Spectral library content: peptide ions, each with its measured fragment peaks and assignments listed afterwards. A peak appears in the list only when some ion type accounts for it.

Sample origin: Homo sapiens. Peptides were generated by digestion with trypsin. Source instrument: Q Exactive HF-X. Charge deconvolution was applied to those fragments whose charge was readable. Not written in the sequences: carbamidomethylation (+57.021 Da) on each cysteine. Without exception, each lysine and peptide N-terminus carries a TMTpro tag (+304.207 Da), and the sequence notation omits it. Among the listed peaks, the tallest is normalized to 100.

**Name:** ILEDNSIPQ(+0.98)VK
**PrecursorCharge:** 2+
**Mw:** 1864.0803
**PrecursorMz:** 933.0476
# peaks
m/z 227.103 (5) <internal PQ(+0.98)>
m/z 305.214 (16) <whole tag>
m/z 326.171 (3) <internal PQ(+0.98)V>
m/z 390.304 (17) <a1>
m/z 418.299 (42) <b1>
m/z 451.321 (33) <y1>
m/z 531.384 (14) <b2>
m/z 550.390 (16) <y2>
m/z 660.426 (12) <b3>
m/z 679.433 (3) <y3>
m/z 775.452 (17) <b4>
m/z 776.486 (100) <y4>
m/z 889.496 (13) <b5>
m/z 889.569 (5) <y5>
m/z 948.535 (9) <a6>
m/z 958.519 (15) <b6-H2O>
m/z 976.529 (40) <b6>
m/z 976.601 (3) <y6>
m/z 1071.601 (16) <b7-H2O>
m/z 1315.710 (4) <b9>
m/z 1414.776 (2) <b10>
m/z 1865.089 (17) <prec>
END
Conf.: near certain

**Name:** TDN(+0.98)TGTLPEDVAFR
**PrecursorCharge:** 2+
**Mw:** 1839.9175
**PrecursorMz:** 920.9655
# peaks
m/z 175.119 (35) <y1>
m/z 305.161 (9) <y2-NH3>
m/z 305.214 (20) <whole tag>
m/z 342.130 (21) <internal PED>
m/z 492.294 (100) <y4>
m/z 521.290 (12) <b2>
m/z 607.321 (21) <y5>
m/z 636.317 (23) <b3>
m/z 833.416 (24) <y7>
m/z 877.423 (12) <b6-H2O>
m/z 990.507 (10) <b7-H2O>
m/z 1008.519 (22) <b7>
m/z 1104.569 (15) <y10>
m/z 1205.617 (67) <y11>
m/z 1320.645 (35) <y12>
m/z 1840.926 (82) <prec>
END
Conf.: near certain